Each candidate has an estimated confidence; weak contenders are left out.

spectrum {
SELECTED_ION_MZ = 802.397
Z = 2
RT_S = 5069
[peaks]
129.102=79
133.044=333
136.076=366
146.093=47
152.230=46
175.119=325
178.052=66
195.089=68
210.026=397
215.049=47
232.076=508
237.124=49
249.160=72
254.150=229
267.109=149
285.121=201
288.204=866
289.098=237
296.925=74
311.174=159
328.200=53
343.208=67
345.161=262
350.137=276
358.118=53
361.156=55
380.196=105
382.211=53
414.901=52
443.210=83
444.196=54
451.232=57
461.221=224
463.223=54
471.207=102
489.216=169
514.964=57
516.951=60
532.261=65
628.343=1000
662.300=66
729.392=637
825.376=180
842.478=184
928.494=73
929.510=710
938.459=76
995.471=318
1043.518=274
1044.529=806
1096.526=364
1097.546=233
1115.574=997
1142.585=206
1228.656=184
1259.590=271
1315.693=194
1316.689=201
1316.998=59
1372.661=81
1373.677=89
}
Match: AGC(cam)SLADSITPQDIR - 90%
Theoretical neutral mass: 1602.7672 Da | Matched intensity: 54% | Neutral mass: 1602.779 Da | Stretches of unproven order: A1-C3, P11-D13
Ion assignments: 175.119 -> y1, 288.204 -> y2, 628.343 -> y5, 729.392 -> y6, 842.478 -> y7, 929.510 -> y8, 1044.529 -> y9, 1115.574 -> y10, 1228.656 -> y11, 1315.693 -> y12, 289.098 -> b3, 489.216 -> b5, 358.118 -> b4-18, 471.207 -> b5-18, 461.221 -> a5, 361.156 -> C(cam)SL internal, 133.044 -> Imm-C(cam), 1316.689 -> y12 isotope

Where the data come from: Digested with trypsin. For these measurements the instrument was Q Exactive.